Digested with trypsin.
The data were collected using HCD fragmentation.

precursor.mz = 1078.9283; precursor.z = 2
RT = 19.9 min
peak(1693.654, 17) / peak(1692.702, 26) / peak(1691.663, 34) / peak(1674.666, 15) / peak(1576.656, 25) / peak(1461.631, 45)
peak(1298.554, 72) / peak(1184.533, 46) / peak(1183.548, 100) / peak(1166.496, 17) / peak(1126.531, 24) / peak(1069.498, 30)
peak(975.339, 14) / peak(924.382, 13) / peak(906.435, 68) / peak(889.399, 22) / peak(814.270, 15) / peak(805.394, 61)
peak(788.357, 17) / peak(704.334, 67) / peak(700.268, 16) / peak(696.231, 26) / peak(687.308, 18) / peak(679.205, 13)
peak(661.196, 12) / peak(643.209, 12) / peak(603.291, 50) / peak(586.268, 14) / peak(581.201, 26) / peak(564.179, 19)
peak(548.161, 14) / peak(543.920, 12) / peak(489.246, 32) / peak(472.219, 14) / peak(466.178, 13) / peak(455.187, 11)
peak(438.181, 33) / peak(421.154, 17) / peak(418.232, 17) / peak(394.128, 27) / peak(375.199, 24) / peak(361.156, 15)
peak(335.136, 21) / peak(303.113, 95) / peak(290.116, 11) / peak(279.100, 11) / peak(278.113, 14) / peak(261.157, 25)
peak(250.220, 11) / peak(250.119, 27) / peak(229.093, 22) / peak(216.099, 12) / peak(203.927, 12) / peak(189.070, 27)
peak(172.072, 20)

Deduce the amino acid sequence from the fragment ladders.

A precursor at m/z 1078.9283 with charge 2+ means a neutral mass of 2155.842 Da.

The y-ion series, read from the C-terminus, with a start of 19.018 (water plus a proton):
y2 261.157: +242.139 = a gap that fits E + L/I, or K + N (order open)
y3 375.199: +114.042 = N
y4 489.246: +114.047 = N
y5 603.291: +114.045 = N
y6 704.334: +101.043 = T
y7 805.394: +101.060 = T
y8 906.435: +101.041 = T
y9 1069.498: +163.063 = Y
y10 1126.531: +57.033 = G
y11 1183.548: +57.017 = G
y13 1461.631: +278.083 = a gap that fits D + Y, or M + M(+15.99) (order open)
y14 1576.656: +115.025 = D
y15 1691.663: +115.007 = D
How far from the last y ion to MH+? 465.19 = a gap that this step does not resolve

b series, reading in from the N-terminus, initial value a proton (1.007):
b2 189.070: +188.063 = a gap that fits G + M, or S + T (order open)
b3 303.113: +114.043 = N
b4 466.178: +163.065 = Y
b5 581.201: +115.023 = D
b6 696.231: +115.030 = D

Together the steps give [188.063 Da]NYDD[278.083 Da]GGYTTTNNN[242.139 Da], with each open stretch written as its mass.

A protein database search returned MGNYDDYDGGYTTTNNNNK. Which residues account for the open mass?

- MG: calculated 188.062, observed 188.063
- YD: calculated 278.090, observed 278.083
- NK: calculated 242.138, observed 242.139
Whole peptide: calculated 2155.839 Da, measured 2155.842.

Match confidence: 99%
Interpreted peaks: y2 (261.157), y3 (375.199), y4 (489.246), y5 (603.291), y6 (704.334), y7 (805.394), y8 (906.435), y9 (1069.498), y10 (1126.531), y11 (1183.548), y12 (1298.554), y13 (1461.631), y14 (1576.656), y15 (1691.663), b2 (189.070), b3 (303.113), b4 (466.178), b5 (581.201), b6 (696.231), y4-NH3 (472.219), y5-NH3 (586.268), y6-NH3 (687.308), y7-NH3 (788.357), y8-NH3 (889.399), y11-NH3 (1166.496), y15-NH3 (1674.666), b5-NH3 (564.179), b6-NH3 (679.205), a4 (438.181), internal GN (172.072), internal TN (216.099), internal NN (229.093), internal NY-CO (250.119), internal NY (278.113), internal YD (279.100), internal GNY (335.136), internal YDD (394.128)